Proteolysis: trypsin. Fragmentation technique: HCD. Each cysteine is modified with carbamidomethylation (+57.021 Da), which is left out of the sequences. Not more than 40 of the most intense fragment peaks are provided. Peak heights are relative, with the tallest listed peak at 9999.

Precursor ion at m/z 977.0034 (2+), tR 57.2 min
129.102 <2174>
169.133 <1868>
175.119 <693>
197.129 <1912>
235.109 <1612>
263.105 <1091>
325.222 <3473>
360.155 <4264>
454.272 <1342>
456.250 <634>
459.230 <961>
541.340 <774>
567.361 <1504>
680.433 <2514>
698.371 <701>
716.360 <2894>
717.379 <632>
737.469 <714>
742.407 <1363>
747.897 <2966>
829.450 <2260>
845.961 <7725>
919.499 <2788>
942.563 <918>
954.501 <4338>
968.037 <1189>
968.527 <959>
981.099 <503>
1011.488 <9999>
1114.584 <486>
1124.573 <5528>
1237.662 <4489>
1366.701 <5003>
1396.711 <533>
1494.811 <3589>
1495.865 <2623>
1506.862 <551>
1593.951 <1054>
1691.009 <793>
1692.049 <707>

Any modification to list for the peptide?
None.

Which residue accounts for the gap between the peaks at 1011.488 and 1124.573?
Delta = 113.085; match: leucine or isoleucine (L/I) (residue mass 113.084).

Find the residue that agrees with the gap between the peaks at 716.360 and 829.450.
The gap equals 113.090 and corresponds to leucine or isoleucine (L/I), which has a residue mass of 113.084.

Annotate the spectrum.
mz,ion
175.119,y1+
1011.488,y9+
1124.573,y10+
1237.662,y11+
1366.701,y12+
1494.811,y13+
747.897,y13++
845.961,y15++
919.499,y16++
263.105,b2+
360.155,b3+
459.230,b4+
716.360,b6+
829.450,b7+
235.109,a2+
169.133,int PV-CO
197.129,int PV
325.222,int PVK
680.433,int PVKELL

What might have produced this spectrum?
DFPVKELLGPDFGYVTR 99%

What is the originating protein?
Protein-arginine deiminase type-2 (PADI2, Q9Y2J8), residues 379 to 395.

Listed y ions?
y1, y9, y10, y11, y12, y13, y15 and y16.

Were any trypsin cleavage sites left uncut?
Count: 1. Location: after K5.

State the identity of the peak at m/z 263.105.
m/z 263.105 is labelled b2+, which refers to the first 2 residues (DF), charge 1+.